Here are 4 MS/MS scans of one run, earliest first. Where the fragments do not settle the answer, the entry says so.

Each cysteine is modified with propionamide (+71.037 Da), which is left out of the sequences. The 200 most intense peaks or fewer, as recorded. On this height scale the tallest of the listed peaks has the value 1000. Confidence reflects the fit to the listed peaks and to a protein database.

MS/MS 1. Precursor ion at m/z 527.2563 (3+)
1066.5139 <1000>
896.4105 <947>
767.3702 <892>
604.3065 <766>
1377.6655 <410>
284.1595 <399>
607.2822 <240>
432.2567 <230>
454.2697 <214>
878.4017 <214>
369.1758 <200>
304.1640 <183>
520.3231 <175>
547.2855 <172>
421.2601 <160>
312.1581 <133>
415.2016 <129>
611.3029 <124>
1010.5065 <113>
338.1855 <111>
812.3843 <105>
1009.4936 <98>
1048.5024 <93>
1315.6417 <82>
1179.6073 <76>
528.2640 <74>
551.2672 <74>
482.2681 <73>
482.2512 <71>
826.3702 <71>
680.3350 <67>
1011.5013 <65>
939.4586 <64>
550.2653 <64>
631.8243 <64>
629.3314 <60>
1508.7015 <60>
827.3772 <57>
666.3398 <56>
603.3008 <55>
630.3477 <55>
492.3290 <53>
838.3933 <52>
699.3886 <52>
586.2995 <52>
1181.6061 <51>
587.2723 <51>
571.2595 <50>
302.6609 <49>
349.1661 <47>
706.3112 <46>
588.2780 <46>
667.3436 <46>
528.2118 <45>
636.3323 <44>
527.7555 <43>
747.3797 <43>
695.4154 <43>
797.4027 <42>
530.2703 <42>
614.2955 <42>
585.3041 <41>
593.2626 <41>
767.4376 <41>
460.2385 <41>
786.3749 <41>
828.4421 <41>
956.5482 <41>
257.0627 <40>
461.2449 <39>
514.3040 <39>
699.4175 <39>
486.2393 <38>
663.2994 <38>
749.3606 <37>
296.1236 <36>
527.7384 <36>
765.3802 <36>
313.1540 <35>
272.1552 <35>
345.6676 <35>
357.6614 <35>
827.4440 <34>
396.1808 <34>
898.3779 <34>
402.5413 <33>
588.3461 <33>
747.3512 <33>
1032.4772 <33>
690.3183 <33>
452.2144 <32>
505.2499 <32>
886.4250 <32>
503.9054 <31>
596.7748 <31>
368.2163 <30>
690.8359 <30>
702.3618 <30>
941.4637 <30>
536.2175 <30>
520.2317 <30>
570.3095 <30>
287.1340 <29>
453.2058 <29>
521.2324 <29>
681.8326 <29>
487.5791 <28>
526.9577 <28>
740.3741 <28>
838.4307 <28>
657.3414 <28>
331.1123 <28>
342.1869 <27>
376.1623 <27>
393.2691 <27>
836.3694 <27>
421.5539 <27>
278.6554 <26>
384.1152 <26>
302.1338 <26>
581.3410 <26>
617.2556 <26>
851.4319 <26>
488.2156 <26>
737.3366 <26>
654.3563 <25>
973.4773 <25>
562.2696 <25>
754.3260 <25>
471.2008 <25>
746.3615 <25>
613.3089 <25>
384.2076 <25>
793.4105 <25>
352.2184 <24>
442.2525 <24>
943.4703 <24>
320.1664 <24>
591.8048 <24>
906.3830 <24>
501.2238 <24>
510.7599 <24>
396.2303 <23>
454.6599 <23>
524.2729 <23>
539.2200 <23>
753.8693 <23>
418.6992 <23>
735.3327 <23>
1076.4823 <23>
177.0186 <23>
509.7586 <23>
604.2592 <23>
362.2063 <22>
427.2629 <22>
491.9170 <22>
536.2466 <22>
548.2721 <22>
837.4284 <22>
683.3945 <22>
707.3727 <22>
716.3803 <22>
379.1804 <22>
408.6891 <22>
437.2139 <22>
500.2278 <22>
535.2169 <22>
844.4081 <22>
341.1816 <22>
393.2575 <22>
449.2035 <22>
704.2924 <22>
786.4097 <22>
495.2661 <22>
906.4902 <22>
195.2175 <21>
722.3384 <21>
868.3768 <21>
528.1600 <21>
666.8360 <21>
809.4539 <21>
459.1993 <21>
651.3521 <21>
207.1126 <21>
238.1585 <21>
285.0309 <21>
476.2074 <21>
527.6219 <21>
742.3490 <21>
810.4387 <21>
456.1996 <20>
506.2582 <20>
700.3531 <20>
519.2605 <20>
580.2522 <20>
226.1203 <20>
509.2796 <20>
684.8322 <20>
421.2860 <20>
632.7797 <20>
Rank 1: no reliable match

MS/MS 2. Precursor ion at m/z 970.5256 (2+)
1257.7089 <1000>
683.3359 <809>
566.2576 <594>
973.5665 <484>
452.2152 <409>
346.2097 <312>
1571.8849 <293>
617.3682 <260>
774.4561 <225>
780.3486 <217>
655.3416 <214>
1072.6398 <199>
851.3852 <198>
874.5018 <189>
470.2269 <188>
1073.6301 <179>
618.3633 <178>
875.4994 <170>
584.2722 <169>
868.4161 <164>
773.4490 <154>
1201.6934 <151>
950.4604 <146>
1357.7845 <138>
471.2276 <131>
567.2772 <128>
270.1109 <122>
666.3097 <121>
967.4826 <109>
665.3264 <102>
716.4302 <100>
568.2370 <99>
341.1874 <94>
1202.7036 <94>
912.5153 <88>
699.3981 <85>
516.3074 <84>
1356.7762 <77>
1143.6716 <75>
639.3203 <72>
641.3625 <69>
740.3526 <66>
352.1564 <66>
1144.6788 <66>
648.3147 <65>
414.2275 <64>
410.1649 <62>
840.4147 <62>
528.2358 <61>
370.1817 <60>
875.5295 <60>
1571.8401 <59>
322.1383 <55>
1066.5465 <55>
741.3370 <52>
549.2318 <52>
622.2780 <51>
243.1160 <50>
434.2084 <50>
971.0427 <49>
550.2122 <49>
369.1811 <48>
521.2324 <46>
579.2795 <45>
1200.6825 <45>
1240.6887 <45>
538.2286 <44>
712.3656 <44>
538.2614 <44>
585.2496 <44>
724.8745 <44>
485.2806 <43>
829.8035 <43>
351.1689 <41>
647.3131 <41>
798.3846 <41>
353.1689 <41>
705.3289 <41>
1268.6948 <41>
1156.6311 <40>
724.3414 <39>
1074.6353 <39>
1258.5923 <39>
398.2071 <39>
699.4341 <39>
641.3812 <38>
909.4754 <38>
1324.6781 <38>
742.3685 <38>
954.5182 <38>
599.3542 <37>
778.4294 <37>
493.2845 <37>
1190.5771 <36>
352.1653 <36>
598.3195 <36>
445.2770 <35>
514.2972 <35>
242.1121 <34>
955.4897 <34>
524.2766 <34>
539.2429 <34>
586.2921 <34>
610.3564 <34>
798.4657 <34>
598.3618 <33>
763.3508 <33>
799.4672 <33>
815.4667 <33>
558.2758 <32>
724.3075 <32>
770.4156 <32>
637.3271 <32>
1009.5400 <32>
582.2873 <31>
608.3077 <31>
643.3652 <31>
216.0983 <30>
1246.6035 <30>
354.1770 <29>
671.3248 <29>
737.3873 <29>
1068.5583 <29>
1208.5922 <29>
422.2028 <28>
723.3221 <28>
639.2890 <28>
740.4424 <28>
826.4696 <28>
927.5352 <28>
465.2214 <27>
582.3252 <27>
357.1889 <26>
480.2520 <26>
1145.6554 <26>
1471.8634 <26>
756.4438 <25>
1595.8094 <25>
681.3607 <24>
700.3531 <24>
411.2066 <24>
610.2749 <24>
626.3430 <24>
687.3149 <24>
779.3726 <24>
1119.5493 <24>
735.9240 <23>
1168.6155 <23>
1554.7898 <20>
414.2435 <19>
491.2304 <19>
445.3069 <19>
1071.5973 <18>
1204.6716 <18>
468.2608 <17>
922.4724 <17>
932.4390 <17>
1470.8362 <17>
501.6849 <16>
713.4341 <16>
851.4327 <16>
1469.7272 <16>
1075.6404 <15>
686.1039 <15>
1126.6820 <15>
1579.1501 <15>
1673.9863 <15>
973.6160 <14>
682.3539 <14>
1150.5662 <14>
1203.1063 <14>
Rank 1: not identified

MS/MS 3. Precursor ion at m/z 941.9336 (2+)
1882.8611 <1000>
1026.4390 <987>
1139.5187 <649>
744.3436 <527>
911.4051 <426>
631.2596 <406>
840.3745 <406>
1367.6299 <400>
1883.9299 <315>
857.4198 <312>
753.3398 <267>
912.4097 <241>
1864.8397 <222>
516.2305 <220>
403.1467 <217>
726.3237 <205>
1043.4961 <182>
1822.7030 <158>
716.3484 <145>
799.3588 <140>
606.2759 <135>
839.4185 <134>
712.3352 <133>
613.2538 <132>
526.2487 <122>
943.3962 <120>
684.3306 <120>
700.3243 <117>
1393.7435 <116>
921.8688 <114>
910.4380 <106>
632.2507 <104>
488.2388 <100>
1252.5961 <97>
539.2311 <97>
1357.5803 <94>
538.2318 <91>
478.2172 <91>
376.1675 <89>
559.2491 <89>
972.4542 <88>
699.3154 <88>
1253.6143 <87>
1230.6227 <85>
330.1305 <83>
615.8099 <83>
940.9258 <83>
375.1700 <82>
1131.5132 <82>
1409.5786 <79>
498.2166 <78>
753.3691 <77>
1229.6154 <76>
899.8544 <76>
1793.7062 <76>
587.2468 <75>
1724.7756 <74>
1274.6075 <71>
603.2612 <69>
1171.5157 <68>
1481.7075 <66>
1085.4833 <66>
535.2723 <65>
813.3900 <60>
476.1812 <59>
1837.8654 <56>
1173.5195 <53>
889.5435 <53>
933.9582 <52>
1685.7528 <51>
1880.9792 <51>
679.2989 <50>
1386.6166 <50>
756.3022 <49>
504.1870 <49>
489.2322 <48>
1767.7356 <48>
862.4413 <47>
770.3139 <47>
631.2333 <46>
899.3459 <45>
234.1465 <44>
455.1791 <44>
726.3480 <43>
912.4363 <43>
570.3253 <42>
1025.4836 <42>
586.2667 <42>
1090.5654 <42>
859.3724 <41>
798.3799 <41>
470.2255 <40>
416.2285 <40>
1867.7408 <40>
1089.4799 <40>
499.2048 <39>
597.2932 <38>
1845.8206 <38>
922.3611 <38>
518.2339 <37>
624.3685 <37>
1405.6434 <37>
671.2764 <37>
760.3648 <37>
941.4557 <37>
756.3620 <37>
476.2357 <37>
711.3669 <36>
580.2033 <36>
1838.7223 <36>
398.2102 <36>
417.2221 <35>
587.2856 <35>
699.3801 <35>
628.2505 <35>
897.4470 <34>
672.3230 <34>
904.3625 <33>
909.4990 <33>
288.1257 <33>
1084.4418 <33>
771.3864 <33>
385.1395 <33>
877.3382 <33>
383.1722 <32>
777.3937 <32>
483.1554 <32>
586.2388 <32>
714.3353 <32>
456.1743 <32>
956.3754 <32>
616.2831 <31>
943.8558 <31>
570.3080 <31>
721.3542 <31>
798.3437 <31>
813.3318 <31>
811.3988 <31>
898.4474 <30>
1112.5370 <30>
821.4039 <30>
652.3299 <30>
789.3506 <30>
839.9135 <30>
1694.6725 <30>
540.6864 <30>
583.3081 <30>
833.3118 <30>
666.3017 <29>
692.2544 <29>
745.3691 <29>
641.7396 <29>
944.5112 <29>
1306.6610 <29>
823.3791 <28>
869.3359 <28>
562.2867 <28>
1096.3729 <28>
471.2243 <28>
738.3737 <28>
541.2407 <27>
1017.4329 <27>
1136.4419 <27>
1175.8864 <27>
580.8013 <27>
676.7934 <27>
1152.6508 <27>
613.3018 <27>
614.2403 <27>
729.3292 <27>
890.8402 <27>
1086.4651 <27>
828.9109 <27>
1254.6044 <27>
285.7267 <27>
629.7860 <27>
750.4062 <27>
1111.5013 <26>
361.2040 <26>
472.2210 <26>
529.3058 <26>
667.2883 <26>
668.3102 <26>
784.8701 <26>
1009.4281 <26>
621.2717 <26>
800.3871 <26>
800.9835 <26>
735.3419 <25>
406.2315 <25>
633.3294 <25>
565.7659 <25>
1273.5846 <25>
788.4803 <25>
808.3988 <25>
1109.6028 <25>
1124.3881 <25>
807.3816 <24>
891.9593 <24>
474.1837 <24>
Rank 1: none found

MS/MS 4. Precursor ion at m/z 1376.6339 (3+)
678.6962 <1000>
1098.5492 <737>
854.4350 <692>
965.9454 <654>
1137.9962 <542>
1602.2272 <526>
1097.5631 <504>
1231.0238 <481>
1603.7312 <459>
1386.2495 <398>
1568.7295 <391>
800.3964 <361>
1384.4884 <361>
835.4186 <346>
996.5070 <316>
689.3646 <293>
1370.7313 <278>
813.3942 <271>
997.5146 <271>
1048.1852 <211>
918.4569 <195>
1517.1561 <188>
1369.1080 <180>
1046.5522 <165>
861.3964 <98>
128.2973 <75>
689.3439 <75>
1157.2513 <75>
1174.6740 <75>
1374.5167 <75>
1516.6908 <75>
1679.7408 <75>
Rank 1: no reliable match

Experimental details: The analysed material came from Homo sapiens. Sample conditions: material: cerebral cortex; clinical group: chronic traumatic encephalopathy; extract: sarkosyl-insoluble fraction. Cleavage enzyme: trypsin. Acquired on timsTOF Pro.